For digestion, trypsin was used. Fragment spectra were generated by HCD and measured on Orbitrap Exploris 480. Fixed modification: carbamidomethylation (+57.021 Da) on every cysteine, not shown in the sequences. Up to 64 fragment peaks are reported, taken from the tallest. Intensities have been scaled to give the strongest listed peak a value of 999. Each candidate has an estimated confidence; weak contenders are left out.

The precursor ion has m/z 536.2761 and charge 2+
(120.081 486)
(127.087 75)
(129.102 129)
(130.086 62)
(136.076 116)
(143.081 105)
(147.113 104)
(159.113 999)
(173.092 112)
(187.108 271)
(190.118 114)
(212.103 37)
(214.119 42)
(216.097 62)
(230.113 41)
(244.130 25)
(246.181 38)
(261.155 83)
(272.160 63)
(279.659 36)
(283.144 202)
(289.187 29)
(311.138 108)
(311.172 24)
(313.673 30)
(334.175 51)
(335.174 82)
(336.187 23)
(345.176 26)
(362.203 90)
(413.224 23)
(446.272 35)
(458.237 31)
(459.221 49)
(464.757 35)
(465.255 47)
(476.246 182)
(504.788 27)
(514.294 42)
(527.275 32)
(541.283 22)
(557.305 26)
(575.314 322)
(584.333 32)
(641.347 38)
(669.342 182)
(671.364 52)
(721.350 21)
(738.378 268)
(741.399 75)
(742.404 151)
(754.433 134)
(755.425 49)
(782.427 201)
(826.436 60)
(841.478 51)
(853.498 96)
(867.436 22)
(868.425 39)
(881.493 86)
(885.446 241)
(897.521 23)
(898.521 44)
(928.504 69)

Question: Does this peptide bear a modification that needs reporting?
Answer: Modifications to report: none.

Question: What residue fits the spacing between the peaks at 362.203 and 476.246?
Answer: The gap is 114.043, which matches asparagine (N), residue mass 114.043.

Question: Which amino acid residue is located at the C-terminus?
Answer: Residue: lysine (K).

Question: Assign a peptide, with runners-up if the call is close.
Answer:
1. SVFYVNTNK | 0.99

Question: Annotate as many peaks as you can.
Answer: 120.081 F immonium | 129.102 y1-H2O | 130.086 y1-NH3 | 136.076 Y immonium | 147.113 y1 | 159.113 a2 | 187.108 b2 | 214.119 internal VN | 216.097 internal NT | 230.113 y4-NH3^2+ | 244.130 y2-NH3 | 261.155 y2 | 283.144 internal FY-CO | 311.138 internal FY | 334.175 b3 | 345.176 y3-NH3 | 362.203 y3 | 458.237 y4-H2O | 459.221 y4-NH3 | 476.246 y4 | 527.275 parent-H2O^2+ | 557.305 y5-H2O | 575.314 y5 | 721.350 y6-NH3 | 738.378 y6 | 867.436 y7-H2O | 868.425 y7-NH3 | 885.446 y7

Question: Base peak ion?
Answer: m/z 159.113 is assigned as a2, that is, the first 2 residues (SV), charge 1+, minus CO.

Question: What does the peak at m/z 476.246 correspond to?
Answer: m/z 476.246, ion y4, the last 4 residues (NTNK), charge 1+.